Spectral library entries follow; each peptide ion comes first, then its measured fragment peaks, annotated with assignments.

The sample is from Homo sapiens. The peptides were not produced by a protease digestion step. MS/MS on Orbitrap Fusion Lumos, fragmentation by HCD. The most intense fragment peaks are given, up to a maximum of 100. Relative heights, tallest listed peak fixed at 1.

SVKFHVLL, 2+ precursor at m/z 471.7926
599.330,1.00 (b5+)
120.081,0.94 (Imm-F)
159.113,0.92 (a2+)
132.102,0.88 (y1+)
454.348,0.88
698.400,0.60 (b6+)
129.102,0.57
681.365,0.51
245.186,0.42 (y2+)
756.477,0.39 (y6+)
486.292,0.38
512.298,0.36 (int(VKFH))
234.124,0.36
680.360,0.35
811.459,0.35
335.705,0.33
300.169,0.32 (b5++)
349.704,0.32 (b6++)
233.165,0.32
625.382,0.29
406.230,0.28
187.108,0.25 (b2+)
446.261,0.25
133.065,0.25
594.327,0.23
436.336,0.21
412.729,0.21
355.198,0.18
670.405,0.16 (a6+)
384.203,0.16 (int(FHV))
599.378,0.15
213.087,0.15
136.076,0.14
571.337,0.14 (a5+)
285.134,0.14
226.118,0.14
325.187,0.14
392.247,0.13
326.171,0.13
227.102,0.12
794.448,0.12
286.171,0.12
237.135,0.11
714.405,0.11
612.337,0.11
639.359,0.11
444.260,0.10 (b4-H2O+)
279.170,0.10
697.215,0.10
110.071,0.10 (Imm-H)
260.197,0.10
312.192,0.10
261.160,0.09
199.108,0.09
185.165,0.09
768.249,0.08
181.097,0.08
378.742,0.08 (y6++)
552.267,0.08
217.097,0.08
549.267,0.08
201.123,0.08
344.128,0.08
481.314,0.08 (y4+)
844.544,0.08
213.160,0.07
597.389,0.07
730.341,0.07
315.167,0.07
568.171,0.07
209.092,0.07
424.256,0.07
333.185,0.07
171.113,0.07
157.134,0.07
166.086,0.06
215.140,0.06
497.287,0.06 (int(FHVL))
642.317,0.06
262.118,0.06
488.215,0.06
711.401,0.06
207.113,0.06
197.129,0.06
710.402,0.06
215.103,0.06
462.271,0.06 (b4+)
330.203,0.06
628.383,0.06 (y5+)
793.442,0.05
565.335,0.05
306.110,0.05
663.308,0.05
203.139,0.05
576.316,0.05
178.212,0.05
201.106,0.05
662.353,0.05
242.150,0.05
183.150,0.05
Estimated confidence: 0.99